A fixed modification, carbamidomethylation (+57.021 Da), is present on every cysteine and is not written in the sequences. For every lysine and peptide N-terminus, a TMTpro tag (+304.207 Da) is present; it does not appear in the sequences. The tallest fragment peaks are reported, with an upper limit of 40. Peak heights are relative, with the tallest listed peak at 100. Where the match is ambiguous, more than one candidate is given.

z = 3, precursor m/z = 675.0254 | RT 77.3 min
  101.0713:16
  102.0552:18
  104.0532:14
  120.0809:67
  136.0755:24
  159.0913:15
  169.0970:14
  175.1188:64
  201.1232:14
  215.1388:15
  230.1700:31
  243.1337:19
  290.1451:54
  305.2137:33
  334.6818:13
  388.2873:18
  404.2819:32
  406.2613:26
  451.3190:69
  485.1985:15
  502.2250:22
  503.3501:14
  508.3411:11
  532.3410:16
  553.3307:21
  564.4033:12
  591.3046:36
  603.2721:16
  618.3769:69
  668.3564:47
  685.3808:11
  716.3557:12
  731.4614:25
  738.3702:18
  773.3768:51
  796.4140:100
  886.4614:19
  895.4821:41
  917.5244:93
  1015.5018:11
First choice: TFDQVLELGITPDDR
How sure: almost certain
Modifications: only the fixed ones | Calculated monoisotopic mass: 2022.0594 Da | Backbone bonds with an ion: 13 of 14 | Precursor neutral mass: 2022.054 Da | Residues whose order the peaks leave open: P12-D13
Peak identities:
m/z 175.1188: y1
m/z 290.1451: y2
m/z 502.2250: y4
m/z 603.2721: y5
m/z 716.3557: y6
m/z 773.3768: y7
m/z 886.4614: y8
m/z 1015.5018: y9
m/z 406.2613: b1
m/z 553.3307: b2
m/z 668.3564: b3
m/z 796.4140: b4
m/z 895.4821: b5
m/z 485.1985: y4-NH3
m/z 215.1388: int(IT)
m/z 243.1337: int(LE)
m/z 101.0713: imm Q
m/z 102.0552: imm E
m/z 120.0809: imm F
m/z 305.2137: whole tag

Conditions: The sample comes from Arabidopsis thaliana. Sample conditions: material: seedlings; medium: MS solid medium. Protease for the digest: trypsin. Spectra were recorded on Q Exactive HF using HCD fragmentation.